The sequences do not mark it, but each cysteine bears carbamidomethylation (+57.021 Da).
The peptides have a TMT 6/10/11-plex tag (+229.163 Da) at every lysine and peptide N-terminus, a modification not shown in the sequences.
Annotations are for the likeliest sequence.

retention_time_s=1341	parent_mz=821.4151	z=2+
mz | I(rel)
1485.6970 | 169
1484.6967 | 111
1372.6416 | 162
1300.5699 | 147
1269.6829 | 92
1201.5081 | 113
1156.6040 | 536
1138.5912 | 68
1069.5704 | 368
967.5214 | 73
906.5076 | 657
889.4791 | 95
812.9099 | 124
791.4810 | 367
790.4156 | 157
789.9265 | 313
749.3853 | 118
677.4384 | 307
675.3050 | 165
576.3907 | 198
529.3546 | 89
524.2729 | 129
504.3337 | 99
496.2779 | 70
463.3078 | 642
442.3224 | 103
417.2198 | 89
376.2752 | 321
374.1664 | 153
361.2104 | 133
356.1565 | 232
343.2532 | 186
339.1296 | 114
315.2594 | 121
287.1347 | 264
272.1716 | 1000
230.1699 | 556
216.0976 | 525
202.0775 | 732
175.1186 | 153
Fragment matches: 175.1186 is y1 +R, 417.2198 is y4 +GQG, 675.3050 is y6 +EE, 343.2532 is b1 +L, 442.3224 is b2 +V, 529.3546 is b3 +S, 967.5214 is b6 +HWD, 315.2594 is a1, 230.1699 is intact tag
Peptide matches:
1) LVSHWDEEGQGR, fairly high, 90%
Molecular formula: C68[13C]4H109N20[15N]O23 | Matched intensity: 15% | Cleavages seen: 6 of 11 | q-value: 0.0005

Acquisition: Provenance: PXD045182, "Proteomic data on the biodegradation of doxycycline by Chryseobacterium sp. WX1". Biological source: Chryseobacterium sp. P567. Sample conditions: strain: WX1; material: cells; time: 24 h; medium: doxycycline degradation medium. The protein sample was treated with trypsin for digestion. Instrument: Orbitrap Exploris 480, HCD.